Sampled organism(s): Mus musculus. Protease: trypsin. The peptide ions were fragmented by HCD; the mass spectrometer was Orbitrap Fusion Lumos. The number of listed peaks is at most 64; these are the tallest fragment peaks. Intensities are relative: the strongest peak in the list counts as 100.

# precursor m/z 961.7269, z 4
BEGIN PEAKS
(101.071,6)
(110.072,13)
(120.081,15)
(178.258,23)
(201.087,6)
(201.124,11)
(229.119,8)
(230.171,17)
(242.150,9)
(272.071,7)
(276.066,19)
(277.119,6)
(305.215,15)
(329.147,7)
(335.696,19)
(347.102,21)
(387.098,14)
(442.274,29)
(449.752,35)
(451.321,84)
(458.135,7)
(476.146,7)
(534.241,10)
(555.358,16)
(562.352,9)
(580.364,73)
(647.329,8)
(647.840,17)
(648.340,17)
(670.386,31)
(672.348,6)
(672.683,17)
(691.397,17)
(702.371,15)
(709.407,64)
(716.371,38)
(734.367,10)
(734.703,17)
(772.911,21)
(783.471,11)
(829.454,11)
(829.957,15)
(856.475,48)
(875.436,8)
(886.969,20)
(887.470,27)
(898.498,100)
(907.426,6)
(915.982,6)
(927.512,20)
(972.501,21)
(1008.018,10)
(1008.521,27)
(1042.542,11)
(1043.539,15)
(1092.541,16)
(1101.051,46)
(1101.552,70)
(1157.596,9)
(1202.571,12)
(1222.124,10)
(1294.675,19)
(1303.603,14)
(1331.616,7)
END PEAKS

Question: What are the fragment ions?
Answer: y1 +K(+304.21) 451.32, y2 +E 580.36, y3 +E 709.41, y4 +F 856.48, y5 +A 927.51, y6 +D 1042.54, y7 +C(+57.02) 1202.57, y8 +E 1331.62, b1 +(+304.21)-H 442.27, b2 +I 555.36, b3 +D 670.39, b3++ 335.70, b4 +I 783.47, b5 +D 898.50, b5++ 449.75, b9 1294.68, b9++ 647.84, b10++ +H 716.37, b11++ +I 772.91, b12++ +L 829.45, b13++ +D 886.97, b15++ +GN 972.50, b16++ +A 1008.02, b16+++ 672.35, b17++ +A 1043.54, b18++ +D 1101.05, b18+++ 734.37, b19++ +L 1157.60, y2-H2O 562.35, y3-H2O 691.40, b18-NH3++ 1092.54, int. AE 201.09, int. ID-CO 201.12, int. ID 229.12, int. LQ 242.15, int. C(+57.02)D 276.07, int. FE 277.12, int. QAE 329.15, int. C(+57.02)DA 347.10, int. AEC(+57.02)D 476.15, int. PNNAH 534.24, int. PNNAHI 647.33, imm Q 101.07, imm H 110.07, imm F 120.08, whole tag 305.22, b9++ 13C 648.34, b18+++ 13C 734.70, b12++ 13C 829.96, b13++ 13C 887.47, b18++ 13C 1101.55

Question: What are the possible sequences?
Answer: (+304.21)-HIDIDPNNAHILDGNAADLQAEC(+57.02)DAFEEK(+304.21)
Estimated confidence: very high
Close rivals: n/a

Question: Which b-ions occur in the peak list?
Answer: b1, b2, b3, b4, b5, b9, b10, b11, b12, b13, b15, b16, b17, b18 and b19.